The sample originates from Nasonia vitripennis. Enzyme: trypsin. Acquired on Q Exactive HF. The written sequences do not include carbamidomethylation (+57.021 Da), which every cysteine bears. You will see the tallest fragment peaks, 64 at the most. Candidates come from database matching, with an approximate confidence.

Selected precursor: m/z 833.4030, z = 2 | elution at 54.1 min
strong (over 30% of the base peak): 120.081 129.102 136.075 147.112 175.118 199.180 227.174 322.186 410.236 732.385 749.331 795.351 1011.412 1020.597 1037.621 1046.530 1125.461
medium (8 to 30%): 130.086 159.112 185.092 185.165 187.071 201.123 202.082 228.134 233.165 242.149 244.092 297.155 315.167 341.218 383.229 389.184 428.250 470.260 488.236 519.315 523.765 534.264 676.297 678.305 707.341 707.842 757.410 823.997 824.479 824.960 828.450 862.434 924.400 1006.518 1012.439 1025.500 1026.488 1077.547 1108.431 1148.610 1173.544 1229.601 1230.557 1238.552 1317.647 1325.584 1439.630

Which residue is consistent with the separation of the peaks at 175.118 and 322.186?
For a gap of 147.068, the match is phenylalanine (F), with residue mass 147.068.

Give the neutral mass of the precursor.
Using (m/z − 1.00728) × 2, the mass is 1664.791 Da.

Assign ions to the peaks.
175.118 y(1), 322.186 y(2), 534.264 y(4), 795.351 y(6), 924.400 y(7), 1011.412 y(8), 1125.461 y(9), 1238.552 y(10), 1325.584 y(11), 1439.630 y(12), 227.174 b(2), 341.218 b(3), 428.250 b(4), 1229.601 b(11), 676.297 y(5)-H2O, 1108.431 y(9)-NH3, 410.236 b(4)-H2O, 199.180 a(2), 297.155 int. LNS-H2O, 315.167 int. LNS, 120.081 imm(F)

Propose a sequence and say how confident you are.
* ILNSINSETCPDFR (0.99)

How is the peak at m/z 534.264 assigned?
The peak at m/z 534.264 is y(4): the last 4 residues (PDFR), charge 1+.

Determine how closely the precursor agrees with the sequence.
+5.2 ppm, based on a calculated m/z of 833.3987.

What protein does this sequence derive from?
CCR4-NOT transcription complex subunit 10 (A0A7M7G4R6), residues 295 to 308.

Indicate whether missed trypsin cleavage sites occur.
Zero missed sites.